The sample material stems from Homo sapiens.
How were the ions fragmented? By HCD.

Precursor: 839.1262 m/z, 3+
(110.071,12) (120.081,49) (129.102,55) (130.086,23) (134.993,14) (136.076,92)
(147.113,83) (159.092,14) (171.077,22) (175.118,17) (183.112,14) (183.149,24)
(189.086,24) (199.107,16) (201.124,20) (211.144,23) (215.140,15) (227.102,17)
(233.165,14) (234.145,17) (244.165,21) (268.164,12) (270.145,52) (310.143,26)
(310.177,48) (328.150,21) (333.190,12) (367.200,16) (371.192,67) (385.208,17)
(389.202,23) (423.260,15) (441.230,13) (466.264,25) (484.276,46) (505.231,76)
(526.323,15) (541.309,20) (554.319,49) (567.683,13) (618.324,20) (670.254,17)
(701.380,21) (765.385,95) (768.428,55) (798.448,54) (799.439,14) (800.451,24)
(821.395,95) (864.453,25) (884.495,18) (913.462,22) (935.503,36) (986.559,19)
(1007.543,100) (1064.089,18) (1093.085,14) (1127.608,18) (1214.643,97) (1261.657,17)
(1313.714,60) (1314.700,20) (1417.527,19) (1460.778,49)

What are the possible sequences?
STVTLPETLLFVSTLDGSLHAVSK (almost certain)

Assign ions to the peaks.
147.113 [y_1], 234.145 [y_2], 541.309 [y_5], 798.448 [y_8], 913.462 [y_9], 1127.608 [y_11], 1214.643 [y_12], 1313.714 [y_13], 1460.778 [y_14], 1007.543 [y_19^2+], 1064.089 [y_20^2+], 189.086 [b_2], 389.202 [b_4], 129.102 [y_1-H2O], 130.086 [y_1-NH3], 171.077 [b_2-H2O], 270.145 [b_3-H2O], 371.192 [b_4-H2O], 484.276 [b_5-H2O], 183.112 [int(TV-H2O)], 183.149 [int(LP-CO)], 199.107 [int(PE-CO)], 201.124 [int(TV)], 211.144 [int(LP)], 215.140 [int(TL)], 227.102 [int(PE)], 328.150 [int(PET)], 554.319 [int(PETLL)], 110.071 [imm(H)], 120.081 [imm(F)]

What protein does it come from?
Serine/threonine-protein kinase/endoribonuclease IRE1 (ERN1, O75460), residues 24 to 47.

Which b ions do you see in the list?
b2 and b4.

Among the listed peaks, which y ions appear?
y1, y2, y5, y8, y9, y11, y12, y13, y14, y19 and y20.